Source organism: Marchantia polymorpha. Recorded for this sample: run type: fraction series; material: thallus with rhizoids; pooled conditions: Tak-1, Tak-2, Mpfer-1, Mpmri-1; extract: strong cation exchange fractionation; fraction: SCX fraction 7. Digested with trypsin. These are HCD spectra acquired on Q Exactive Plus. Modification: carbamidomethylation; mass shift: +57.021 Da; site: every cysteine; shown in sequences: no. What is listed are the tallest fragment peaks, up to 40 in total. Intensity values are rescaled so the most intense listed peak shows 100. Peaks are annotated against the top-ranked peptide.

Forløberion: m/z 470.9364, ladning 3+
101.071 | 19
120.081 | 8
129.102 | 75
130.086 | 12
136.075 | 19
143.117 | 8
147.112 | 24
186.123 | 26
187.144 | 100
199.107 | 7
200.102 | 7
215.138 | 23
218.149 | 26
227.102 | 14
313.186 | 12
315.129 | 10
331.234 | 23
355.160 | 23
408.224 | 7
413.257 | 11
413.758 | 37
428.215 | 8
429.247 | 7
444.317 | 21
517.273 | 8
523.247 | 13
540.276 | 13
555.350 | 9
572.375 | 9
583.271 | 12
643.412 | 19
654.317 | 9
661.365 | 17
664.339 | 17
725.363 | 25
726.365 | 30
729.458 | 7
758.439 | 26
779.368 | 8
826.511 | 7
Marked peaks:
imm Q	101.071
y1-H2O	129.102
y1-NH3	130.086
y1	147.112
b2	186.123
y2	218.149
AQI internal	313.186
DAQ internal	315.129
y3	331.234
PEQ internal	355.160
QLDA internal	428.215
y4	444.317
b5-NH3	523.247
b5	540.276
y5-NH3	555.350
y5	572.375
PEQLD internal	583.271
y6	643.412
y7	758.439
Candidate: GKPEQLDAQILAK, 0.99
Precursor error: -0.3 ppm; Matched intensity: 50%; Cleavages seen: 9 of 12; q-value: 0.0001; Residues the ladder does not order: G1-K2, P3-Q5